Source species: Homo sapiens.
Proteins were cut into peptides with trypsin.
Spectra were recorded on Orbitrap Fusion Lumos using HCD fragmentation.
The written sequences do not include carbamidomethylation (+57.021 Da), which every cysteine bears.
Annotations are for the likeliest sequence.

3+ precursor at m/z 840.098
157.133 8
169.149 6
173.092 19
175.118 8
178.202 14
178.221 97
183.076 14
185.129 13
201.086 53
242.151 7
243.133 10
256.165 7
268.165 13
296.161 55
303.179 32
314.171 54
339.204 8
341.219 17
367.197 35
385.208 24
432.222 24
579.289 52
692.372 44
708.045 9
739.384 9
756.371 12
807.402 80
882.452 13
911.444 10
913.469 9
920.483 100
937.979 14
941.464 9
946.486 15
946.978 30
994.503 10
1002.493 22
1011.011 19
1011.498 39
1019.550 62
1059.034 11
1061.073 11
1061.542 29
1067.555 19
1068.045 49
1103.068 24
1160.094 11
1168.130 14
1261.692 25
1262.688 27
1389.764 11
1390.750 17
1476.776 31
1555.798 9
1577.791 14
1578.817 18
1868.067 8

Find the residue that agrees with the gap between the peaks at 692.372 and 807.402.
The spacing of 115.030 matches aspartate (D), whose residue mass is 115.027.

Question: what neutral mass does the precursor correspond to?
By the relation M = (m/z − 1.00728) × 3, M is 2517.272 Da.

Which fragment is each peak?
ion	m/z
int AL-CO	157.133
a2	173.092
y1	175.118
b2-H2O	183.076
int AL	185.129
b2	201.086
int LE	243.133
int ALA	256.165
b3-H2O	296.161
y2	303.179
b3	314.171
b4-H2O	367.197
b4	385.208
y3	432.222
y4	579.289
y5	692.372
b7	756.371
y6	807.402
a9	913.469
y7	920.483
y15-NH3++	937.979
b9	941.464
y15++	946.486
y16-NH3++	1002.493
y16++	1011.011
y8	1019.550
y17-NH3++	1059.034
y17++	1067.555
y18++	1103.068
y9	1261.692
y9 isotope	1262.688
y10	1389.764
y11	1476.776

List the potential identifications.
#1 EALALEENATSQK(+114.04)VLDIFEQR: confident, 99%

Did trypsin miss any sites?
No missed cleavages.

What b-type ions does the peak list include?
b2, b3, b4, b7 and b9.